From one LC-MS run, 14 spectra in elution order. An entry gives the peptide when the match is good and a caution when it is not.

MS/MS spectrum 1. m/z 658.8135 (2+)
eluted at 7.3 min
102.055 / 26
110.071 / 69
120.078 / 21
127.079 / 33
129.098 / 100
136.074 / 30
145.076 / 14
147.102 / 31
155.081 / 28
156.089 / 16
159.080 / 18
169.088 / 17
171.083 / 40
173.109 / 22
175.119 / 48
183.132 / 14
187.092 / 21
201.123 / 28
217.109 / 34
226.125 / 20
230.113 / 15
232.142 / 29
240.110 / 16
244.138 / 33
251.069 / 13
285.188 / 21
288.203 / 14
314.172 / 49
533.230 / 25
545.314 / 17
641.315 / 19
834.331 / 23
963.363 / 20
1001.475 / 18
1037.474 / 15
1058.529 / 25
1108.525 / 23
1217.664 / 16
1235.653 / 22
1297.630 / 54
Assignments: y1 +R = 175.119, y2 +I = 288.203, y4 +QE = 545.314, y9 = 1058.529, a2 = 230.113, imm E = 102.055
Sequences that fit:
  QEGDNNIQEIR via the M+1 peak, low
Neutral mass: 1315.612 Da (M+1 peak)

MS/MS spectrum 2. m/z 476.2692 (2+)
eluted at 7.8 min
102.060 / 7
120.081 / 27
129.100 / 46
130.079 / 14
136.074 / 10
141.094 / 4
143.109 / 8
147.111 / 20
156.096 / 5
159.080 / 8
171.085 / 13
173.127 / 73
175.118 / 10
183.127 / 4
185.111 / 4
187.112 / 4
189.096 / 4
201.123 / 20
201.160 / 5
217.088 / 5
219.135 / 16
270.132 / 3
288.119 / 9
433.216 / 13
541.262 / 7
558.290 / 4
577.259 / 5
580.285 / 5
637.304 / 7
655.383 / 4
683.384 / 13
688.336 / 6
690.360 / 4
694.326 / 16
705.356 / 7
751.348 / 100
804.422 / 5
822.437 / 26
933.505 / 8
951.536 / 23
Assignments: y1 +K = 147.111, y7 = 822.437, b5 = 558.290, b6 +F = 705.356, b7 +V = 804.422, b5-NH3 = 541.262, b6-NH3 = 688.336, imm F = 120.081
Sequences that fit:
  KSDLNFVK via the M+1 peak, high
Neutral mass: 950.524 Da (M+1 peak)

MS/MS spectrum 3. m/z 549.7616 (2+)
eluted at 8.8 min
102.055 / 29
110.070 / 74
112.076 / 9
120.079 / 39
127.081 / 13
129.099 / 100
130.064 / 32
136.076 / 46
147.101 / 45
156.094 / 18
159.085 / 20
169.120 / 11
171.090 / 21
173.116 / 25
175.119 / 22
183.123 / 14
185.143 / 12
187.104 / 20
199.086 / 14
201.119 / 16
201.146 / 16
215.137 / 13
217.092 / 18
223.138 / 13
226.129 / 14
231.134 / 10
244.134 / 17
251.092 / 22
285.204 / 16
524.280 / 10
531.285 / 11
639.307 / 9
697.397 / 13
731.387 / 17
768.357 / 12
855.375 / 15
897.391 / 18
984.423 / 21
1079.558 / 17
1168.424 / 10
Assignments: y1 +R = 175.119, y4 +VYS = 524.280, y5 +D = 639.307, y6 +E = 768.357, y7 +E = 897.391, y8 +S = 984.423, imm E = 102.055, imm Y = 136.076
Sequences that fit:
  LSEEDVYSR via the M+1 peak, high
Neutral mass: 1097.509 Da (M+1 peak)

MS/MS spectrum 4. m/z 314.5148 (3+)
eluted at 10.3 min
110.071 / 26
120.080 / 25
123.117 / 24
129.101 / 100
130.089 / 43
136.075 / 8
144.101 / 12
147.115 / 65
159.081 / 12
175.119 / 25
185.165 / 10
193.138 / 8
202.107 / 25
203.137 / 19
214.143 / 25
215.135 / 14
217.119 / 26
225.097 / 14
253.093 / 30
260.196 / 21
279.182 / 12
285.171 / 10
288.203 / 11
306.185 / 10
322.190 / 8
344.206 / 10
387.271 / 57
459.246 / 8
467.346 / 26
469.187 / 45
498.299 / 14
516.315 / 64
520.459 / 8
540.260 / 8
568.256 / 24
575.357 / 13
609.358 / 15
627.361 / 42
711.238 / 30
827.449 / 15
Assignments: y1 +K = 147.115, y2 +I = 260.196, y5 +CIV = 575.357, y7 +DH = 827.449, b4 = 469.187, y1-H2O = 129.101, imm H = 110.071
Sequences that fit:
  IDHCIVIK via the M+1 peak, high
Neutral mass: 940.523 Da (M+1 peak)

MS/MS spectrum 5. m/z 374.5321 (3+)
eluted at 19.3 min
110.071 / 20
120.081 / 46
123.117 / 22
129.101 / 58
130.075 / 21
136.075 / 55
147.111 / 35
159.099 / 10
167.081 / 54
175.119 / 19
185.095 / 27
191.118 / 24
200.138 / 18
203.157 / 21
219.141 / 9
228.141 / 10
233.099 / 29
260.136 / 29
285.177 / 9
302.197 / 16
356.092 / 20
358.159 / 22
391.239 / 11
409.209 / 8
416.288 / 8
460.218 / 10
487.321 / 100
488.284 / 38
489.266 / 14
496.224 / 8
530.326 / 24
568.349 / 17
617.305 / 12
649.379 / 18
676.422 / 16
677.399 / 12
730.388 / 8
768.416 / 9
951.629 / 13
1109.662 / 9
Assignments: y1 +K = 147.111, y3 +FD = 409.209, y5 +AH = 617.305, y6 +L = 730.388, y1-H2O = 129.101, imm H = 110.071, imm F = 120.081, imm Y = 136.075
Sequences that fit:
  IYNLAHFDK via the M+1 peak, medium
Neutral mass: 1120.574 Da (M+1 peak)

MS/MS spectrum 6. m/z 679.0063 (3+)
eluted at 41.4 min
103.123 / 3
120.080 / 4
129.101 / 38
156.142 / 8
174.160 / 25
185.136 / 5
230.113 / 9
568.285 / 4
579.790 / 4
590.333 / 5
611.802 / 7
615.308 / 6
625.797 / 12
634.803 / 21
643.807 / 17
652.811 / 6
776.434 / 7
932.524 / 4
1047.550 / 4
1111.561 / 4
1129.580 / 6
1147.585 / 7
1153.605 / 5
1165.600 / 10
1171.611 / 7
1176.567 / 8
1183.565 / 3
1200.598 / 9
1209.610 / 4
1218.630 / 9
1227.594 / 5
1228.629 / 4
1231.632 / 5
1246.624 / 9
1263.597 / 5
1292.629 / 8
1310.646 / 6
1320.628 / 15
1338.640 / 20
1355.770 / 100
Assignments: y6 = 590.333, y8 +SV = 776.434, y10 +GV = 932.524, y11 +N(deam) = 1047.550, y13 +PS = 1231.632, b2 +TQ = 230.113, y1-H2O = 129.101
Sequences that fit:
  TQYPANQPSN(deam)GVSVGGLLCK via the M+1 peak, medium
Neutral mass: 2033.997 Da (M+1 peak)

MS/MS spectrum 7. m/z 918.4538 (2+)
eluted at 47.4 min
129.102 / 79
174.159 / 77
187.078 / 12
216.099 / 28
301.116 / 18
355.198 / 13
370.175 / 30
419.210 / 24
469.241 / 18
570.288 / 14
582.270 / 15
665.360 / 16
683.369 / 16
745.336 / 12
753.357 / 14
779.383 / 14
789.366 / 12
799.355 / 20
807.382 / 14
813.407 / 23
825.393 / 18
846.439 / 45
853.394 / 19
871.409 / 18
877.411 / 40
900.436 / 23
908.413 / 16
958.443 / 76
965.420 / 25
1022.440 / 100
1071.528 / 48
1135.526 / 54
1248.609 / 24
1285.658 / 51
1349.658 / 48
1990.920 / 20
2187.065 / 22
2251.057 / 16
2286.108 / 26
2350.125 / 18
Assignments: y3 +PM(ox)R = 419.210, y4 +Y = 582.270, y5 +Y = 745.336, y7 +GY = 965.420, y8 +G = 1022.440, y9 +L = 1135.526, y10 +L = 1248.609, y11 +T = 1349.658, b2 +NT = 216.099, y8-CH4SO = 958.443, y9-CH4SO = 1071.528, y11-CH4SO = 1285.658, b4-H2O = 370.175, b5-H2O = 469.241, b6-H2O = 570.288, b7-H2O = 683.369
Sequences that fit:
  NTATVTLLGGYYYPM(ox)R, fairly high
  NTATVTLLGGYYYP(ox)MR, very low
Neutral mass: 1834.893 Da
Cleavage: one end was not made by the enzyme

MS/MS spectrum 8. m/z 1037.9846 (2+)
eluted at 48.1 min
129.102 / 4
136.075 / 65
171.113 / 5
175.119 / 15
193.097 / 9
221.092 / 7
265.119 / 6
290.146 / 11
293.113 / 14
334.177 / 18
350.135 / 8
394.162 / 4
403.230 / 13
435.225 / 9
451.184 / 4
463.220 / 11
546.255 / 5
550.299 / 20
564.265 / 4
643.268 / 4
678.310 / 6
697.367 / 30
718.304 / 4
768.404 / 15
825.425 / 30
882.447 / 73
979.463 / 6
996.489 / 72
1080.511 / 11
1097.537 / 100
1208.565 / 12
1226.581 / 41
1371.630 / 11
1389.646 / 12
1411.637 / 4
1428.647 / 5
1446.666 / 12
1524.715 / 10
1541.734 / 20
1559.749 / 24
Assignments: y1 +R = 175.119, y3 +VE = 403.230, y4 +F = 550.299, y8 = 996.489, y10 +TE = 1226.581, y8-NH3 = 979.463, y10-H2O = 1208.565, b12-CH4SO = 1389.646
Sequences that fit:
  EFEIDTLTEVM(ox)EAFVER via the M+1 peak, medium
Neutral mass: 2073.955 Da (M+1 peak)

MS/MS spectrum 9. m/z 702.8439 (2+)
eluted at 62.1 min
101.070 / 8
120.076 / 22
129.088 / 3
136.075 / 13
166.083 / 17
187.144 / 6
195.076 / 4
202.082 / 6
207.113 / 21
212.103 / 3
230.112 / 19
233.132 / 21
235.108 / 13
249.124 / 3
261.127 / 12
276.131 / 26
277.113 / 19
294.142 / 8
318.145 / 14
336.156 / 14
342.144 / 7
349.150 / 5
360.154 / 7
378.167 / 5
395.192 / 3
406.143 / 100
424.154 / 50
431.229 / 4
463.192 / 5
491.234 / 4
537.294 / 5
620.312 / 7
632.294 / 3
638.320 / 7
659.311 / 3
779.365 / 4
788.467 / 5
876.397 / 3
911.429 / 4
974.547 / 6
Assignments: y1 +F = 166.083, y2 +Q = 294.142, y3 +T = 395.192, b2 +AY = 235.108, b3 +T = 336.156, b8 = 911.429, y2-NH3 = 277.113, y3-NH3 = 378.167, b3-H2O = 318.145, b4-H2O = 431.229, b6-H2O = 632.294, b7-H2O = 779.365, a2 = 207.113, int(NSF) = 349.150, int(NSFN) = 463.192, imm Q = 101.070, imm Y = 136.075
Sequences that fit:
  AYTINSFNVTQF, high
Neutral mass: 1403.673 Da
Cleavage: one end was not made by the enzyme

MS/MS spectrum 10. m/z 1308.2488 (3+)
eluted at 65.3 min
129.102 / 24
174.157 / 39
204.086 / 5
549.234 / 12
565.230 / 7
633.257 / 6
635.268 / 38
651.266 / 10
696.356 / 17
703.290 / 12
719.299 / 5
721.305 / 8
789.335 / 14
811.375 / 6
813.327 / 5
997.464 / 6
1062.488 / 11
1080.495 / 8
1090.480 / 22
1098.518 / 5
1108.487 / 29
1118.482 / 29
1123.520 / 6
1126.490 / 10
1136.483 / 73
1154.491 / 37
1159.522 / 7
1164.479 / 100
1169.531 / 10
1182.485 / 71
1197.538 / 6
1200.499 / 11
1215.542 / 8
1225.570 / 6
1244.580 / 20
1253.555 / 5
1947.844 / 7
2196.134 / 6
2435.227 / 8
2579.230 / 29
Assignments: y6 = 696.356, y7 +D = 811.375, y8 +W = 997.464, y17 = 1947.844, y1-H2O = 129.102, y19-H2O^2 = 1080.495
Sequences that fit:
  NSLNGGFEVTYYHYPMVPISGTDCYNWDPTYSTK via the M+3 peak, low
  NSLN(deam)GGFEVTYYHYPMVPISGTDCYNWDPTYSTK via the M+2 peak, very low
Neutral mass: 3921.725 Da (M+3 peak)

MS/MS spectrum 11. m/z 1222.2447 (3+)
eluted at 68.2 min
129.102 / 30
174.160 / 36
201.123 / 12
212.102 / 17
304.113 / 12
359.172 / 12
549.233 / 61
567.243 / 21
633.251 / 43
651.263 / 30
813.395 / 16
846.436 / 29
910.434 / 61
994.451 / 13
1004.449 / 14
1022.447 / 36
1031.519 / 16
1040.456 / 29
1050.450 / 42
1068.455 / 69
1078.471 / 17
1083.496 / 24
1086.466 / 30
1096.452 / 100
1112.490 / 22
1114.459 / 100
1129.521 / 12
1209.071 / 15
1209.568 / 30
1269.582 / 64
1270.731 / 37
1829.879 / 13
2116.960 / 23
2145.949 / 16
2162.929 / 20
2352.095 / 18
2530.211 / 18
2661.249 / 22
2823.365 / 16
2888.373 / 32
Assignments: y6 = 813.395, y7 +P = 910.434, y16 = 1829.879, y21^2 = 1209.071, y22 +L = 2530.211, y23 +M = 2661.249, y26 +GGI = 2888.373, b2 +IS = 201.123, y1-H2O = 129.102, y7-CH4SO = 846.436, y21^2+i = 1209.568
Sequences that fit:
  ISESPNFGGIMLWDASQGFTNTVDGKPYVEQM(ox)K via the M+2 peak, medium
  ISESPNFGGIMLWDASQGFTNTVDGKP(ox)YVEQMK via the M+2 peak, very low
Neutral mass: 3663.712 Da (M+2 peak)

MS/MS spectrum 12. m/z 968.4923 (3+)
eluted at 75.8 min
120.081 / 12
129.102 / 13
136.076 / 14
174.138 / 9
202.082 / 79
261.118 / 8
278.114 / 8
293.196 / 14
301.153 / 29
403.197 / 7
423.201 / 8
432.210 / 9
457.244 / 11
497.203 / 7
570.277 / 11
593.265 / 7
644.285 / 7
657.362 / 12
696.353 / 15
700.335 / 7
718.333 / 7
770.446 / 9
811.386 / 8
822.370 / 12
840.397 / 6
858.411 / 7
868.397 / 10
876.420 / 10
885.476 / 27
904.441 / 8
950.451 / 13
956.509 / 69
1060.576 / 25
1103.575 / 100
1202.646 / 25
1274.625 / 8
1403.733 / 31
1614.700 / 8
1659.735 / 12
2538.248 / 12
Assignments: y3 +YFK = 457.244, y5 +SL = 657.362, y6 +L = 770.446, y7 +D = 885.476, y8 +A = 956.509, y9 +F = 1103.575, y10 +V = 1202.646, y12 +SN = 1403.733, y1-H2O = 129.102, int(SN) = 202.082, int(SNV) = 301.153, imm F = 120.081, imm Y = 136.076
Sequences that fit:
  HLEYVFNGSPDIKSNVFADLSLYFK, fairly high
Neutral mass: 2902.455 Da
Cleavage: one end was not made by the enzyme

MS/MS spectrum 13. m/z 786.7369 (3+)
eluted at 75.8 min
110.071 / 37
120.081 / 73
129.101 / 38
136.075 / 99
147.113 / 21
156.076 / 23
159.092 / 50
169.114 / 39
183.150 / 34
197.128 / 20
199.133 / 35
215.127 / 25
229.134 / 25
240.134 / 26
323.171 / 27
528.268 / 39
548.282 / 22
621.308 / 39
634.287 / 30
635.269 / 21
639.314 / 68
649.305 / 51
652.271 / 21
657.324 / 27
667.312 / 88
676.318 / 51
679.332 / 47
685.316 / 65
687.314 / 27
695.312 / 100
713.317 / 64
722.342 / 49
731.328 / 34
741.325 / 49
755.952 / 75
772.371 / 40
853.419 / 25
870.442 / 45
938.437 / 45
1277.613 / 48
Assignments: y1 +K = 147.113, y5 = 548.282, y8 +FQD = 938.437, y11 +PEL = 1277.613, y11^2 = 639.314, b8 = 870.442, y1-H2O = 129.101, b2-H2O = 229.134, b8-NH3 = 853.419, imm F = 120.081, imm W = 159.092
Sequences that fit:
  VFANNPNIPLPELFQDAGWSK via the M+1 peak, fairly high
Neutral mass: 2357.189 Da (M+1 peak)

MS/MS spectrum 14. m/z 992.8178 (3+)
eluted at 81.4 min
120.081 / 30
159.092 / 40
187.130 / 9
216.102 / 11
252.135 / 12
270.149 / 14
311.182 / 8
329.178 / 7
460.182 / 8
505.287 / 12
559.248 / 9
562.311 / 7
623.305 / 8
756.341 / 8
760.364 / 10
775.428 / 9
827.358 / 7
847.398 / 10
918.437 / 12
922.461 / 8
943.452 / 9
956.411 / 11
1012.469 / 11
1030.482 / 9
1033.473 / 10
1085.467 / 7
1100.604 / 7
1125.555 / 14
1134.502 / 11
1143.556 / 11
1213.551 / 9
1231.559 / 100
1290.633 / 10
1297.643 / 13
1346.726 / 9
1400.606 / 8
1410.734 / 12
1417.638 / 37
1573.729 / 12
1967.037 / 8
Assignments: y5 = 623.305, y6 +H = 760.364, y7 +S = 847.398, y8 +A = 918.437, y9 +D = 1033.473, y10 +T = 1134.502, y11 +P = 1231.559, y12 +W = 1417.638, y14 +GV = 1573.729, b10 = 943.452, b11 +S = 1030.482, b12 +I = 1143.556, b13 +F = 1290.633, y10-NH3^2 = 559.248, y11-H2O = 1213.551, y12-NH3 = 1400.606, b11-H2O = 1012.469, b12-H2O = 1125.555, imm F = 120.081, imm W = 159.092
Sequences that fit:
  LGPAAEEAGFSIFLGVWPTDASHFAEEK, fairly high
Neutral mass: 2975.432 Da
Cleavage: one end was not made by the enzyme

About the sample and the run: Enzyme: trypsin.